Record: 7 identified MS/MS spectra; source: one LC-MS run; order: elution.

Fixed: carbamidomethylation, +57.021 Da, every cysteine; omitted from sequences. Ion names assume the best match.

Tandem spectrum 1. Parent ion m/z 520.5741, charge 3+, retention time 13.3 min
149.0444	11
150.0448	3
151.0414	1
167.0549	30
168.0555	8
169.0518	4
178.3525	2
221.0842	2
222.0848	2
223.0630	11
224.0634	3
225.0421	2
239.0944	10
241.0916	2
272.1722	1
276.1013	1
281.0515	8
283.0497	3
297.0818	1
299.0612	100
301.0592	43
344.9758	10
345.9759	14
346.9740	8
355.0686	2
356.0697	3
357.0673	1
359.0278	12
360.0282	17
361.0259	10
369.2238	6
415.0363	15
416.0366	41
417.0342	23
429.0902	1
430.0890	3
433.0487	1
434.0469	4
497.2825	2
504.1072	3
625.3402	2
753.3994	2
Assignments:
- y2, 272.1722
- b3, 276.1013
- y3, 369.2238
- y4, 497.2825
- y5, 625.3402
- y6, 753.3994
Putative peptide: GAM[+15.9949]M[+15.9949]QQQQQQPPR (strong)
Modifications: oxidation on M3 and oxidation on M4
Monoisotopic mass: 1558.6980 Da
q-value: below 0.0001
Order taken from the database: G1-M3, M4-Q7, P12-R13

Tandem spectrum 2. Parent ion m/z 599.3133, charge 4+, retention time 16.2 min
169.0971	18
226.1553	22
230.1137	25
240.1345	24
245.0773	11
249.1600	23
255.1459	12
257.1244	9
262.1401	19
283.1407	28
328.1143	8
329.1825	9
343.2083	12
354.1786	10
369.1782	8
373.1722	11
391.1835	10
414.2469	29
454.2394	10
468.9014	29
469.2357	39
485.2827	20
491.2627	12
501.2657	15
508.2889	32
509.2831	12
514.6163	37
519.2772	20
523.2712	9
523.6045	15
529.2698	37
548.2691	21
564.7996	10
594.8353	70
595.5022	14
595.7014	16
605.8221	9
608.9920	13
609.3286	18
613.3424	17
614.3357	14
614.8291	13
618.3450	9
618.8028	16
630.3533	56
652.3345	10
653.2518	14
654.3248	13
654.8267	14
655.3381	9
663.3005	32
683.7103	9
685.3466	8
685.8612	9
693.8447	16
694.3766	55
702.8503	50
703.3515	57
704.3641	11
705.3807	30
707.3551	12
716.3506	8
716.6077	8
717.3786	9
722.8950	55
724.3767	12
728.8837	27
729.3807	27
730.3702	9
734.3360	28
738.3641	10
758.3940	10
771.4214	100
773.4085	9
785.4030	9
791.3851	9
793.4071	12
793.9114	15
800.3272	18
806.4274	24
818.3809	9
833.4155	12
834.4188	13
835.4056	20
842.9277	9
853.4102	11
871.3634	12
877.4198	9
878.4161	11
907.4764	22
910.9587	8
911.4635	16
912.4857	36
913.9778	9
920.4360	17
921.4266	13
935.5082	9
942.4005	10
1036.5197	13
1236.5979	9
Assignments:
- AAP internal, 240.1345
- b2, 245.0773
- y2-NH3, 255.1459
- GQA internal, 257.1244
- PGQ internal, 283.1407
- b3-H2O, 328.1143
- y3, 343.2083
- PGQA internal, 354.1786
- y4, 414.2469
- y5, 485.2827
- PKPGQ internal, 508.2889
- y17+++, 514.6163
- y13++, 594.8353
- y7, 613.3424
- y14++, 630.3533
- y22+++, 683.7103
- y15++, 694.3766
- y16++, 722.8950
- b14++, 730.3702
- y17++, 771.4214
- b17-NH3++, 834.4188
- b17++, 842.9277
- b8, 853.4102
- b19-H2O++, 910.9587
- b19-H2O++ isotope, 911.4635
- y20++, 912.4857
- y11, 935.5082
Putative peptide: EDTPKPGQPGQAPRPAGPGAAAAPR (very strong)
Modifications: none
Monoisotopic mass: 2393.2200 Da
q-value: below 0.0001
Order taken from the database: E1-D2, P4-K5, P6-Q8, P13-R14, P15-G17, G19-A20, A23-R25

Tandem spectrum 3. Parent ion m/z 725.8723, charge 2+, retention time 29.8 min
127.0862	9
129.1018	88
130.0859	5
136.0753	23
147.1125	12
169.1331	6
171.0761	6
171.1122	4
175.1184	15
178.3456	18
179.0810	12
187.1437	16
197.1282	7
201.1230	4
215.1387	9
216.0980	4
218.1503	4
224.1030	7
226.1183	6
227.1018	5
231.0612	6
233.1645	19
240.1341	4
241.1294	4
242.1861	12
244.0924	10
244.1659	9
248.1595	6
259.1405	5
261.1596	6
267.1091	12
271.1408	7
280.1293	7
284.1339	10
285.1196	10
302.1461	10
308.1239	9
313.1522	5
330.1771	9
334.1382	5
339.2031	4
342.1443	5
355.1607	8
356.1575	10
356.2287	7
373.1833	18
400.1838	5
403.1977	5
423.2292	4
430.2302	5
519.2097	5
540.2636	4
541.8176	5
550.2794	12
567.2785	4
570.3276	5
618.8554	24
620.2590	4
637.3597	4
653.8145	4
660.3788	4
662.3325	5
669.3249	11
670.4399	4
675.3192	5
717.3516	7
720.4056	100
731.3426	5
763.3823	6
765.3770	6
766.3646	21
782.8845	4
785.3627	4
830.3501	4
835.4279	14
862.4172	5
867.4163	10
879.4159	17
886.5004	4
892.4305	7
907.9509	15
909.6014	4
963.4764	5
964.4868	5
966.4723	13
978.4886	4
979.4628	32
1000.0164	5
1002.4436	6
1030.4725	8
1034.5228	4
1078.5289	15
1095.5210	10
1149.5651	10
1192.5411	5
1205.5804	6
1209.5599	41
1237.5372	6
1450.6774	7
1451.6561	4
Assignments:
- y1, 175.1184
- b2, 242.1861
- b3-NH3, 339.2031
- b3, 356.2287
- y3, 423.2292
- y11++, 669.3249
- precursor-NH3++, 717.3516
- y6, 720.4056
- b6, 731.3426
- y7, 835.4279
- y8, 966.4723
- y9, 1095.5210
- y10-NH3, 1192.5411
- y10, 1209.5599
Putative peptide: IKNEMDPSLTFR (very strong)
Modifications: none
Monoisotopic mass: 1449.7286 Da
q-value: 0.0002
Order taken from the database: P7-L9, T10-F11

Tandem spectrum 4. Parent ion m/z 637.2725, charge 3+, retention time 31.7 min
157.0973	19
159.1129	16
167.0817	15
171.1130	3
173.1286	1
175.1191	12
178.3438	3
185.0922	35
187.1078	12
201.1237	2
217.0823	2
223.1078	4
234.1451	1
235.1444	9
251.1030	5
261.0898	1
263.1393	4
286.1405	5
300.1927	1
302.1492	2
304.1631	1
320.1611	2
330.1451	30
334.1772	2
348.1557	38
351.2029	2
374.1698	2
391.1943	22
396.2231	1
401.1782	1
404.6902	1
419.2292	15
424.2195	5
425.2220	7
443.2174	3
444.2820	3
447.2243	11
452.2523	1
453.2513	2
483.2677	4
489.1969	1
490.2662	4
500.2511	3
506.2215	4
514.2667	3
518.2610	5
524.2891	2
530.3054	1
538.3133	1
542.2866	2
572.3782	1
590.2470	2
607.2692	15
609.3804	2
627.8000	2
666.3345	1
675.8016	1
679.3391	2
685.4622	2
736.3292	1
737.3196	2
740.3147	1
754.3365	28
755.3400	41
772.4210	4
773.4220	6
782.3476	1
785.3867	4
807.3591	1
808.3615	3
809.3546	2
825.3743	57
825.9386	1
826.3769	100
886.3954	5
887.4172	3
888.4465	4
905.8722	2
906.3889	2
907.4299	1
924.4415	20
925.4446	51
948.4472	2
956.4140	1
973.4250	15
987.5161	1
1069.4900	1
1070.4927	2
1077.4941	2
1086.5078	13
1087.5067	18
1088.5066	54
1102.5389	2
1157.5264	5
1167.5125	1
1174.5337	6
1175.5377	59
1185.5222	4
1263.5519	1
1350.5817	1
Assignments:
- a2, 159.1129
- y1, 175.1191
- b2, 187.1078
- y3, 443.2174
- y4, 542.2866
- y11++, 675.8016
- y12++, 740.3147
- y6, 785.3867
- y15++, 905.8722
- y7, 948.4472
- y8, 1077.4941
- y10, 1263.5519
- y11, 1350.5817
Putative peptide: VSDEESGEEYGWVHMR (strong)
Modifications: none
Monoisotopic mass: 1908.7948 Da
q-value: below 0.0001
Order taken from the database: D3-E4, G7-E8, G11-W12, H14-M15

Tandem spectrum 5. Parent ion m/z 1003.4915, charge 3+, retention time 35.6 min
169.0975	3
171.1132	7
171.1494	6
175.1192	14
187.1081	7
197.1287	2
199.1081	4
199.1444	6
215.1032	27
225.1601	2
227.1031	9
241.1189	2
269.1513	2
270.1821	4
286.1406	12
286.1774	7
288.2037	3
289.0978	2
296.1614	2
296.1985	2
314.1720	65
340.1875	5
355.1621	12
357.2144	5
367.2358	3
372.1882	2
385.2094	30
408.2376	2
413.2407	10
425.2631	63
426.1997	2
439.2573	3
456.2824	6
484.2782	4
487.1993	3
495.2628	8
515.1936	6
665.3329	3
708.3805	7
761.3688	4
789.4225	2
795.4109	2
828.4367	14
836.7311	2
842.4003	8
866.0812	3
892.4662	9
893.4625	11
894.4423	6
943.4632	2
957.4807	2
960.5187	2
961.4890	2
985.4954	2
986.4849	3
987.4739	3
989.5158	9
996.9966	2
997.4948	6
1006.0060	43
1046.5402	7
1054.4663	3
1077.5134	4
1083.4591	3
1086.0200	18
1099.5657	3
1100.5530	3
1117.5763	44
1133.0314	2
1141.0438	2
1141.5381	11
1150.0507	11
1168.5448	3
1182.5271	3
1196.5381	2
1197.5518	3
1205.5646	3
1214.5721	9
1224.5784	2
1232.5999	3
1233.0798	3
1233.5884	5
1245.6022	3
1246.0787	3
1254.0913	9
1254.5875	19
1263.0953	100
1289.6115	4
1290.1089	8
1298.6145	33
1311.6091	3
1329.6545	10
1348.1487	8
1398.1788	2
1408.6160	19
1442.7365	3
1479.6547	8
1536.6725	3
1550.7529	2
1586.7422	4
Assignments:
- AP internal, 169.0975
- VA internal, 171.1132
- VV-CO internal, 171.1494
- y1, 175.1192
- a2, 187.1081
- PE-CO internal, 199.1081
- VV internal, 199.1444
- b2, 215.1032
- PE internal, 227.1031
- VVA internal, 270.1821
- a3, 286.1774
- y2, 288.2037
- QC internal, 289.0978
- b3-H2O, 296.1614
- b3, 314.1720
- PEQ internal, 355.1621
- VVAP internal, 367.2358
- DVVA internal, 385.2094
- y3-NH3, 408.2376
- b4, 413.2407
- y3, 425.2631
- APEQ internal, 426.1997
- a5, 456.2824
- b5, 484.2782
- y9++, 495.2628
- PEQC internal, 515.1936
- y13++, 665.3329
- y6, 708.3805
- y7, 795.4109
- y16++, 828.4367
- y8, 892.4662
- y8 isotope, 893.4625
- y18++, 957.4807
- y9, 989.5158
- y19-H2O++, 996.9966
- precursor-H2O+++, 997.4948
- y19++, 1006.0060
- y10, 1046.5402
- b10-H2O, 1077.5134
- y20++, 1086.0200
- y11-H2O, 1099.5657
- y11-NH3, 1100.5530
- y11, 1117.5763
- y21-H2O++, 1141.0438
- y21-NH3++, 1141.5381
- y21++, 1150.0507
- y22-H2O++, 1205.5646
- y22++, 1214.5721
- y12, 1232.5999
- y23-H2O++, 1254.0913
- y23-NH3++, 1254.5875
- y23++, 1263.0953
- y24-H2O++, 1289.6115
- y24-NH3++, 1290.1089
- y24++, 1298.6145
- y13, 1329.6545
- y25++, 1348.1487
- y14, 1442.7365
Putative peptide: VDVVAPEQCPEEGRLPDAGPPSPADHLR (very strong)
Modifications: only the fixed ones
Monoisotopic mass: 3007.4458 Da
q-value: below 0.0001
Order taken from the database: V1-D2, G13-R14, P23-D25

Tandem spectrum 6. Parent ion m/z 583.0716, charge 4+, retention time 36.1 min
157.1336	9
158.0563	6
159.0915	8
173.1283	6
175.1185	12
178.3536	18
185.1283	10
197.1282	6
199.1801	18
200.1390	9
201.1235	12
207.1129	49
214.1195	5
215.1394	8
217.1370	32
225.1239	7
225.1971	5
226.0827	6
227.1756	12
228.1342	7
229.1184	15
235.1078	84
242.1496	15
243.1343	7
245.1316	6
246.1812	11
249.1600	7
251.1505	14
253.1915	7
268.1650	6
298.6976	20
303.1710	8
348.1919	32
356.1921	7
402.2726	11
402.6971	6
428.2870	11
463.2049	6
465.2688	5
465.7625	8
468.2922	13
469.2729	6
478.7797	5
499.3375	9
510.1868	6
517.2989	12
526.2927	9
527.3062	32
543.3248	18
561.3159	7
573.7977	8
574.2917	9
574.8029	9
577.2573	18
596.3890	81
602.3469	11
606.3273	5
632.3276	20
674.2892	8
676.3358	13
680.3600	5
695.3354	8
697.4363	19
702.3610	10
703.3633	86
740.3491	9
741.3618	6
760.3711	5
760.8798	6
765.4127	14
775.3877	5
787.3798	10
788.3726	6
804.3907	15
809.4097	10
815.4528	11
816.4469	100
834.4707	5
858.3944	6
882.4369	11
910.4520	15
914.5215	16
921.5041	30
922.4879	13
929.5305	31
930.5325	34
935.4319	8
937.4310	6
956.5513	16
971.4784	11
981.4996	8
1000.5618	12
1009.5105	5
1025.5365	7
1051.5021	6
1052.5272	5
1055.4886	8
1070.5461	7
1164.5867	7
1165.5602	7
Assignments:
- b2-NH3, 225.1239
- b2, 242.1496
- y5++, 298.6976
- b3, 356.1921
- b4, 469.2729
- y4, 499.3375
- y9++, 527.3062
- y5, 596.3890
- y6, 697.4363
- b13++, 703.3633
- b14++, 760.3711
- b14++ isotope, 760.8798
- y17-NH3++, 922.4879
Putative peptide: LQNLAGQHSDVLENLTPPVRK (strong)
Modifications: none
Monoisotopic mass: 2328.2550 Da
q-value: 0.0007
Order taken from the database: L1-Q2, A5-L12, P18-K21
Looks chimeric with: YAILADDGVVK (2+, m/z 582.32): b2 235.1078, y2 246.1812, b3 348.1919, y4 402.2726, y5 517.2989, y6 632.3276, y8 816.4469, y9 929.5305, y10 1000.5618

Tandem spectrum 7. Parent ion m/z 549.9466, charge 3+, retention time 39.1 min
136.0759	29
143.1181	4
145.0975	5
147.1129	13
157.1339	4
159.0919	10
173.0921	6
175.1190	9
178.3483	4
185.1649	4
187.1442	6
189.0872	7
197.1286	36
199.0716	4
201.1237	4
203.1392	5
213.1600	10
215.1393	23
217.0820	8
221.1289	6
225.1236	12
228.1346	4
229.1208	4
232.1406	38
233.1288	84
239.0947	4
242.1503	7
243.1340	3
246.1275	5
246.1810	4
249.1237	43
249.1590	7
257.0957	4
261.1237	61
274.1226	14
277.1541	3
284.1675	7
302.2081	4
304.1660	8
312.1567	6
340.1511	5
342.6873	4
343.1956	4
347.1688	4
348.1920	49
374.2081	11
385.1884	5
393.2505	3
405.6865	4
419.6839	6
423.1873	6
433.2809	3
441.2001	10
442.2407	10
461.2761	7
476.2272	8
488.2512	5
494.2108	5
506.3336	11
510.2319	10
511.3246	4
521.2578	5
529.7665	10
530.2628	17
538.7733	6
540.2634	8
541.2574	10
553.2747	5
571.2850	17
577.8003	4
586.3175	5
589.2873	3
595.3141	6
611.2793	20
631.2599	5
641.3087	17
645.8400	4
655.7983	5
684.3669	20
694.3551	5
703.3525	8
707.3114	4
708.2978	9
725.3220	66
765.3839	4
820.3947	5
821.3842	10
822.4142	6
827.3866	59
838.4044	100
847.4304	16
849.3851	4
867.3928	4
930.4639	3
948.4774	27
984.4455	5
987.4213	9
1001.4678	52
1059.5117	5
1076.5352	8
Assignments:
- Y immonium, 136.0759
- y1, 147.1129
- a2, 215.1393
- b2-H2O, 225.1236
- b2, 243.1340
- b3-H2O, 340.1511
- y6++, 342.6873
- TLQ internal, 343.1956
- b4-H2O, 441.2001
- y4, 442.2407
- y9-H2O++, 529.7665
- y9-NH3++, 530.2628
- y9++, 538.7733
- y5-H2O, 553.2747
- y5, 571.2850
- y10++, 595.3141
- y11++, 645.8400
- y6, 684.3669
- y12++, 703.3525
- y7, 847.4304
- y8-H2O, 930.4639
- y8, 948.4774
- y9-NH3, 1059.5117
- y9, 1076.5352
Putative peptide: EIDTLQTYLEGTHK (very strong)
Modifications: none
Monoisotopic mass: 1646.8152 Da
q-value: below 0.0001
Order taken from the database: E1-I2, G11-H13
Looks chimeric with: LCWTAMYR (2+, m/z 550.76): y1 175.1190, b2 274.1226, y4 540.2634, y5 641.3087, y6 827.3866, y7 987.4213

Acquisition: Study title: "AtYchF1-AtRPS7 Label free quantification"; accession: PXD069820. Organism(s): Arabidopsis thaliana. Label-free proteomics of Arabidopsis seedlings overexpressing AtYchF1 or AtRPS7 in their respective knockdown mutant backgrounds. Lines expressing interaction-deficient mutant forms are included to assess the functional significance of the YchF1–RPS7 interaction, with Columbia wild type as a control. Total protein from 11-day-old whole seedlings, chloroform-methanol precipitation, urea lysis, DTT/iodoacetamide, overnight tryptic digestion, C18 desalting; label-free LC-MS/MS on an Orbitrap Fusion Lumos. Sample details: material: whole seedlings; time: 11 days old. Proteolysis: trypsin. Data were collected with HCD fragmentation on Orbitrap Fusion Lumos.